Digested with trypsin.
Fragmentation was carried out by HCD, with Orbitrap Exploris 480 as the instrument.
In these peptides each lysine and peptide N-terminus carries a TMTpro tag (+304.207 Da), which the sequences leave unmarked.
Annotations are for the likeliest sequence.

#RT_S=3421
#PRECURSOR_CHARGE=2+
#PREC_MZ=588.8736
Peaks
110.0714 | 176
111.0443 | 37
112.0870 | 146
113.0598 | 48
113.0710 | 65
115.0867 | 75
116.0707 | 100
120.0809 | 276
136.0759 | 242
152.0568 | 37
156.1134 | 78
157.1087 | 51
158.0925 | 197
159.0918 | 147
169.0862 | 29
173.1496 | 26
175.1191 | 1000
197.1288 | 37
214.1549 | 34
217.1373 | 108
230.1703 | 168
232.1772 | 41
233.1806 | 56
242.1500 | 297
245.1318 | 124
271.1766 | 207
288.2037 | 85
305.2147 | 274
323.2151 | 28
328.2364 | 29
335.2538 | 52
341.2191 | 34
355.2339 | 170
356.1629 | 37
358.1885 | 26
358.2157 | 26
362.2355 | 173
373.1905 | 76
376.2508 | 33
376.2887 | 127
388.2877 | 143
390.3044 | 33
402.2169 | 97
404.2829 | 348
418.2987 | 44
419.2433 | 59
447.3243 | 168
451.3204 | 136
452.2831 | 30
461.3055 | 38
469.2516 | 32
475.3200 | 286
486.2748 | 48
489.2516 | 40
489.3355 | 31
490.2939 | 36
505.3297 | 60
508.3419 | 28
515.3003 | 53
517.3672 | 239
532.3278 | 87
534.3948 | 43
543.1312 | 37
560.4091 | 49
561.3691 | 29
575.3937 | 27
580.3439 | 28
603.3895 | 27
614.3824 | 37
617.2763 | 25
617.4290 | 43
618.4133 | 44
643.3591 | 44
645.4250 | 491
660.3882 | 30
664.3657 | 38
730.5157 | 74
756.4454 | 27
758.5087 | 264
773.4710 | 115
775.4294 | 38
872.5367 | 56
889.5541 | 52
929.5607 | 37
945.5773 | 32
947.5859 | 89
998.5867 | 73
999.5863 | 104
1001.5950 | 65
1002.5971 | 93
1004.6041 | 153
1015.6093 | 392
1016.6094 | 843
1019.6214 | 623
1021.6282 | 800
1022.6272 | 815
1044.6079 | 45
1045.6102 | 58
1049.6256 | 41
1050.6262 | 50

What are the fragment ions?
- 112.09: imm R-17
- 157.11: y(1)-18
- 158.09: y(1)-17
- 175.12: y(1)
- 271.18: y(2)-17
- 288.20: y(2)
- 305.21: cleaved tag
- 355.23: internal LQL
- 358.22: internal LML
- 373.19: internal QLM
- 376.29: a(1)
- 402.22: y(3)-17
- 404.28: b(1)
- 419.24: y(3)
- 486.27: internal LQLM
- 515.30: y(4)-17
- 517.37: b(2)
- 532.33: y(4)
- 617.43: a(3)
- 643.36: y(5)-17
- 645.43: b(3)
- 660.39: y(5)
- 730.52: a(4)
- 756.45: y(6)-17
- 758.51: b(4)
- 773.47: y(6)
- 889.55: b(5)

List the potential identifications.
VLQLMLR - 99%

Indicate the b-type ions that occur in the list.
b1, b2, b3, b4 and b5.